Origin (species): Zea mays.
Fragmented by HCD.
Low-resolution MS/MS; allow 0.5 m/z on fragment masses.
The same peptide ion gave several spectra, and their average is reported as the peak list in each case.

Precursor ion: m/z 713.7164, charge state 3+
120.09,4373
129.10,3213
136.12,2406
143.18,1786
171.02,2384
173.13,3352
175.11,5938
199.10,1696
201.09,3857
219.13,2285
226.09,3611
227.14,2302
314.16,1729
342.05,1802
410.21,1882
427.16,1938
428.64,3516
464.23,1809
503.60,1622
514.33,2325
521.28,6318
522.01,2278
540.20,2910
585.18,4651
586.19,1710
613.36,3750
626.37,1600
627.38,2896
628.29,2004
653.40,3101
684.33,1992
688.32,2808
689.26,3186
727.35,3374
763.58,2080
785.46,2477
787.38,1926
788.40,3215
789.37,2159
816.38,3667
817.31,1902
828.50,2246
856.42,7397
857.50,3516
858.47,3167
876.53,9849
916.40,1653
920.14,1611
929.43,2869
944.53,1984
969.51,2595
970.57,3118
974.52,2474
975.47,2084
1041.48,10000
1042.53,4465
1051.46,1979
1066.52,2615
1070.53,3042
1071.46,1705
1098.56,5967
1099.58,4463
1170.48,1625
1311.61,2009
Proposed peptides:
- RPFLVNELEPQYLLHDR (prob. 0.99)
Explained intensity: 51%
Ion assignments:
1041.48  y8+
856.42  b7+
521.28  y8++
1098.56  b9+
175.11  y1+
1042.53  y8+ M+1
1099.58  b9+ M+1
120.09  imm. F
201.09  b3++
613.36  b5+
816.38  y6+
226.09  a2+
428.64  y10+++ or b7++
857.50  b7+ M+1
727.35  b6+
129.10  a1+
653.40  y5+
540.20  y4+
969.51  b8+
136.12  imm. Y
514.33  b4+
944.53  y7+
427.16  y3+
817.31  y6+ M+1
410.21  y3-NH3+
1170.48  y9+